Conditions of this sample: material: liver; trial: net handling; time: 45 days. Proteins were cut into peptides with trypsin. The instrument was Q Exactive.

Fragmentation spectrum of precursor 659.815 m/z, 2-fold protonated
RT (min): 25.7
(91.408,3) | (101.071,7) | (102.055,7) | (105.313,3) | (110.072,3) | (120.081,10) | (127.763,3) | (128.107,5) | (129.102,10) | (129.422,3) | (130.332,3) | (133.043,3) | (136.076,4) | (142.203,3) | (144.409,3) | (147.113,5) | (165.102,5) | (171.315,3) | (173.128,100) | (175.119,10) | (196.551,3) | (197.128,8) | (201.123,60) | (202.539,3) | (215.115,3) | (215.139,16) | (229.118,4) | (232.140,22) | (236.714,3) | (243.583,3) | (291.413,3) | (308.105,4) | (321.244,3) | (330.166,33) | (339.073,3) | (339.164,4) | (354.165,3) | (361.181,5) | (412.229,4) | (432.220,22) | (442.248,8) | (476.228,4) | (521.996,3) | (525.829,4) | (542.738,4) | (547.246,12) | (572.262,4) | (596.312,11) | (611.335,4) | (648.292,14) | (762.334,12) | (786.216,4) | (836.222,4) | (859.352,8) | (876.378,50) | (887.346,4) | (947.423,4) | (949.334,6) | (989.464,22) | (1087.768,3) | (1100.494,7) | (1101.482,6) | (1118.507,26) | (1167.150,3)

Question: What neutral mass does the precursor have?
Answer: 1317.615 Da. Working: subtract the proton mass 1.00728 from the m/z, then multiply by 2.

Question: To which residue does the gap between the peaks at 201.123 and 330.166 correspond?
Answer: It works out to 129.043, which fits glutamate (E) (residue mass 129.043).

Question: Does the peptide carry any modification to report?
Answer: No, there is none to report.

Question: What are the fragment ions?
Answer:
mz,ion
175.119,y1 +R
232.140,y2 +G
361.181,y3 +E
432.220,y4 +A
547.246,y5 +D
648.292,y6 +T
762.334,y7 +N
876.378,y8 +N
989.464,y9 +I
1118.507,y10 +E
201.123,b2 +TV
330.166,b3 +E
215.115,y2-NH3
859.352,y8-NH3
1100.494,y10-H2O
1101.482,y10-NH3
173.128,a2
229.118,int(VE)
102.055,immonium E

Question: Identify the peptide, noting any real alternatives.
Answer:
#1 TVEINNTDAEGR (confidence 99%)